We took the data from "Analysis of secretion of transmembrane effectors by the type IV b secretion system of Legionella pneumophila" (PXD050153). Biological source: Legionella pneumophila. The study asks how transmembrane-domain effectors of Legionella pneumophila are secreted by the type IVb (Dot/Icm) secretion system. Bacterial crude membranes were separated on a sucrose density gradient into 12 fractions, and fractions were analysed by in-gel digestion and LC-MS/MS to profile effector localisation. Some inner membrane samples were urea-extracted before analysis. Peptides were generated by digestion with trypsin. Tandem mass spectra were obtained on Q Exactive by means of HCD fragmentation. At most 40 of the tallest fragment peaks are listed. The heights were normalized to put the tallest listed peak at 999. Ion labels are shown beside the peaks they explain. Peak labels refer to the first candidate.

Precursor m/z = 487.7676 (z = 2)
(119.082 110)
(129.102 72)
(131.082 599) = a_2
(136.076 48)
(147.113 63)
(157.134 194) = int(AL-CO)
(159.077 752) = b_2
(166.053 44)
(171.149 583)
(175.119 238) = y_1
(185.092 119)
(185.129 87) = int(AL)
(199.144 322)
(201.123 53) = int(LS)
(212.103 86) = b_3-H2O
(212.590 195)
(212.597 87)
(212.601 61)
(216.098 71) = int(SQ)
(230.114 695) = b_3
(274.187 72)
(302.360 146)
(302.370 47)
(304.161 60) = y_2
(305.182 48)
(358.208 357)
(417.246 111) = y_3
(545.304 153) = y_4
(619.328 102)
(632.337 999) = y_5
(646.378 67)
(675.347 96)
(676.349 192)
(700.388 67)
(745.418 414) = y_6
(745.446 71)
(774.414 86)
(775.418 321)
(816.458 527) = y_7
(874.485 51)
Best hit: SAALSQIER
Assignment confidence: 0.99
Other contenders: none
PTMs: none; Chemical formula: C40H71N13O15; Monoisotopic mass: 973.5193 Da; Error: +1.4 ppm; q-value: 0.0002; Protein match: Protein RecA (recA, Q5ZUJ7); Species: Legionella pneumophila; Specificity: one end was not made by the enzyme; Order not shown by the fragments: S1-A2